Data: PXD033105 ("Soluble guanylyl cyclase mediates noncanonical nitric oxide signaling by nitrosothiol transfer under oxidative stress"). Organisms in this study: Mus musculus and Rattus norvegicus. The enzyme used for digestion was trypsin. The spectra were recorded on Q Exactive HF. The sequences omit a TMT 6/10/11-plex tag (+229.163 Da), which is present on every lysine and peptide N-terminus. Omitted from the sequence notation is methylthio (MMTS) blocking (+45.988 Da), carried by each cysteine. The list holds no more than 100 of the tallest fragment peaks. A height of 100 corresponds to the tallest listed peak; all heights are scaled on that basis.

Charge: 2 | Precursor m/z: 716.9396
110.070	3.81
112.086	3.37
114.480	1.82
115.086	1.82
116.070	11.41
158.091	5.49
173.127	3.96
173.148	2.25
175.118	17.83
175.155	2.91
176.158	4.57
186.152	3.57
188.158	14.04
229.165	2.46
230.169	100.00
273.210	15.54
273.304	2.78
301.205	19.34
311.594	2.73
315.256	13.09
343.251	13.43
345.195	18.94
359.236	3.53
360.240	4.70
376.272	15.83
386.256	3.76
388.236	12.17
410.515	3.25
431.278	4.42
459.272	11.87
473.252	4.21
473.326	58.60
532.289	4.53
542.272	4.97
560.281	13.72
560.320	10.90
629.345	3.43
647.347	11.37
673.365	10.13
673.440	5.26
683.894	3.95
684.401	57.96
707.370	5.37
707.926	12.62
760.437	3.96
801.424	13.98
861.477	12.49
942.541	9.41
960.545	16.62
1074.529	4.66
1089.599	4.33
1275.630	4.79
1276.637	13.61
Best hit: ASATSLTVPK - 99%
Formula: C58[13C]8H115N13[15N]2O19 | Calculated monoisotopic mass: 1431.8703 Da | Explained intensity: 53% | Bonds covered: 9 of 9 | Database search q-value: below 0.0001 | Source protein: TAP binding protein (Tapbp, A0ABK0LGP5) | Protein positions: 500-509 | Order not fixed by the main ion series: none
Assignments: 230.169 [intact tag], 273.210 [a(1)], 301.205 [b(1)], 360.240 [a(2)], 376.272 [y(1)], 388.236 [b(2)], 431.278 [a(3)], 459.272 [b(3)], 473.326 [y(2)], 560.320 [b(4)], 629.345 [b(5)-H2O], 647.347 [b(5)], 673.440 [y(4)], 707.926 [parent-H2O++], 760.437 [b(6)], 861.477 [b(7)], 942.541 [b(8)-H2O], 960.545 [b(8)]